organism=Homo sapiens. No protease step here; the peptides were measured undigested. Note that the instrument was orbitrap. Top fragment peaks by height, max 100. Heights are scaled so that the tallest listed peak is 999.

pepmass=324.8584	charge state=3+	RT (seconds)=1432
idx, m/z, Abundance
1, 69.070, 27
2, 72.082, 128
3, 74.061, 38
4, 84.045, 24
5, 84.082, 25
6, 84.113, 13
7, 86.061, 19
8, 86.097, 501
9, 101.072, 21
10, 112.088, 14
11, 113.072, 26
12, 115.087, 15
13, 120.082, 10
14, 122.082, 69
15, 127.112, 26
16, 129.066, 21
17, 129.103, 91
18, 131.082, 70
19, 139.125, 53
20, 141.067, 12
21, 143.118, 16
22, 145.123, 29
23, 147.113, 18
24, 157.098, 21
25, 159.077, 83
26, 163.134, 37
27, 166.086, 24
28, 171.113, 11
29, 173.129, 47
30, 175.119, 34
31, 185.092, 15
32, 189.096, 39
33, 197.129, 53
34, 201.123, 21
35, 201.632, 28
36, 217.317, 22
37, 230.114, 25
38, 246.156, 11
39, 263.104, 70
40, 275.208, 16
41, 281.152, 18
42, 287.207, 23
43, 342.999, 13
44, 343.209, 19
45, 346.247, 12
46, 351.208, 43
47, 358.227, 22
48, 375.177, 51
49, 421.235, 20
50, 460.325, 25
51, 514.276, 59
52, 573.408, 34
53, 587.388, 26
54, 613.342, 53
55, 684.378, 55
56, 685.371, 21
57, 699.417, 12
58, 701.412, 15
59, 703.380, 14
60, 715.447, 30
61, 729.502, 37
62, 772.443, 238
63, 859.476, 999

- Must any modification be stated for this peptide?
  Nope.

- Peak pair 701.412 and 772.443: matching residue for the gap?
  Gap of 71.031 observed, consistent with residue mass 71.037 for alanine (A).

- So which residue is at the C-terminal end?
  That is arginine (R).

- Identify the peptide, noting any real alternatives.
  #1 ISAAVERAR [0.99]

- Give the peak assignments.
  72.08 [Imm-V], 84.05 [Imm-E-H2O], 86.10 [Imm-L/I], 112.09 [Imm-R-NH3], 131.08 [int SA-CO], 141.07 [int SA-H2O], 143.12 [int AV-CO], 159.08 [int SA], 171.11 [int AV], 173.13 [a2], 175.12 [y1], 201.12 [b2], 201.63 [y3^2], 230.11 [int SAA], 246.16 [y2], 351.21 [y6^2], 421.24 [y8-H2O^2], 514.28 [y4-NH3], 613.34 [y5-NH3], 684.38 [y6-NH3], 701.41 [y6], 772.44 [y7], 859.48 [y8]

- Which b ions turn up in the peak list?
  b2.

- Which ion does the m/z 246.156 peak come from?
  mz=246.156; ion=y2; description=the last 2 residues (AR), charge 1+

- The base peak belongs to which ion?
  It is y8 at m/z 859.476: the last 8 residues (SAAVERAR), charge 1+.